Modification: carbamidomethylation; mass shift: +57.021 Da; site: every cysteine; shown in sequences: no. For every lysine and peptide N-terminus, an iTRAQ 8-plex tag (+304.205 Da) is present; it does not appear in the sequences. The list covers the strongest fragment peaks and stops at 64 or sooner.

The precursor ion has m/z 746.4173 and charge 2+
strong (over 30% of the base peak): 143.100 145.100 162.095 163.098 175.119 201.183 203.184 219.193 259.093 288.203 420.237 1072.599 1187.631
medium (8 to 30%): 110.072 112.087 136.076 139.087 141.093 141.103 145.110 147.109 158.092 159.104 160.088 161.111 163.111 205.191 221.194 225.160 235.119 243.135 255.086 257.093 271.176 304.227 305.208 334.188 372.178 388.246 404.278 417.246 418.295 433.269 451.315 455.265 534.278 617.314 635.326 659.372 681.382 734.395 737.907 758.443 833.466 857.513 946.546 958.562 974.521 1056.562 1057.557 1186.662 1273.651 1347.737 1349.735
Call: DNTVVLEELR, high, 99%
Modified residues: only the fixed ones; Elemental formula: C57[13C]7H110N17[15N]O22; Calculated monoisotopic mass: 1490.8247 Da; Source protein: Collagen alpha-1(XII) chain (COL12A1, Q99715); Organism: Homo sapiens; Peptide ends: one end was not made by the enzyme; Order not fixed by the main ion series: none
Peaks accounted for: y1 (175.119), y2 (288.203), y3 (417.246), y5 (659.372), y6 (758.443), y7 (857.513), y8 (958.562), y9 (1072.599), b1 (420.237), b2 (534.278), b3 (635.326), b4 (734.395), b5 (833.466), b6 (946.546), y1-NH3 (158.092), y2-NH3 (271.176), b3-H2O (617.314), b8-NH3 (1187.631), p-NH3²⁺ (737.907), int. LEE (372.178), immonium R-NH3 (112.087)

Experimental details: Source species: Homo sapiens. Conditions of this sample: material: uterosacral ligament connective tissue. Protease used: trypsin. Instrument | Q Exactive.